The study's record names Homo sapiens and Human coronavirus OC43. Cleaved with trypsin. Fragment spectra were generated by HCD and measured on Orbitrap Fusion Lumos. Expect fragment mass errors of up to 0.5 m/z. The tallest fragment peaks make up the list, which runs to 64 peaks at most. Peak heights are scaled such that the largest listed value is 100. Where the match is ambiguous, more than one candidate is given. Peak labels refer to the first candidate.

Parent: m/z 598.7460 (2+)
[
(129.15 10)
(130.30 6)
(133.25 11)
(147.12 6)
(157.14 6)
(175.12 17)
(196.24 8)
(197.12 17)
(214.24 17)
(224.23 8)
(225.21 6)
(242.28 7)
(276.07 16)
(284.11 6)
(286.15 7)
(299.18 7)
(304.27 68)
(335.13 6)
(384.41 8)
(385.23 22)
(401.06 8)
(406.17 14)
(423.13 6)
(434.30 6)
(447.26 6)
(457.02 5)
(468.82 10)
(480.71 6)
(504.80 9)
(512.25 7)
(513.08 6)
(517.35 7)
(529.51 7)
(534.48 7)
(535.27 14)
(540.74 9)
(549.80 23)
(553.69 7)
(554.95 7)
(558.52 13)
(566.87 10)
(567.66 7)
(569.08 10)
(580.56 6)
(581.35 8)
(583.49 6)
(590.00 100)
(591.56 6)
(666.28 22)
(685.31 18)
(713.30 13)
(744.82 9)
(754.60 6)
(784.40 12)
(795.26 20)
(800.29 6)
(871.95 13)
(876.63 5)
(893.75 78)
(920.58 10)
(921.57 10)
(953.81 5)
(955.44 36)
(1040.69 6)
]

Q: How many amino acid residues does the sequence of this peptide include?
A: 9 residues.

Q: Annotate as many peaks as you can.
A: 175.12 -> y_1 +R, 335.13 -> y_2 +C[Carbamidomethyl], 406.17 -> y_3 +A, 535.27 -> y_4 +E, 666.28 -> y_5 +M, 795.26 -> y_6 +E, 955.44 -> y_7 +C[Carbamidomethyl], 242.28 -> b_2 +QL, 157.14 -> y_1-H2O, 517.35 -> y_4-H2O, 224.23 -> b_2-H2O, 385.23 -> b_3-NH3, 214.24 -> a_2, 590.00 -> precursor-H2O 2+

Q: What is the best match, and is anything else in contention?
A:
  QLC[Carbamidomethyl]EMEAC[Carbamidomethyl]R, 99%

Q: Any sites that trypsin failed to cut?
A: Zero.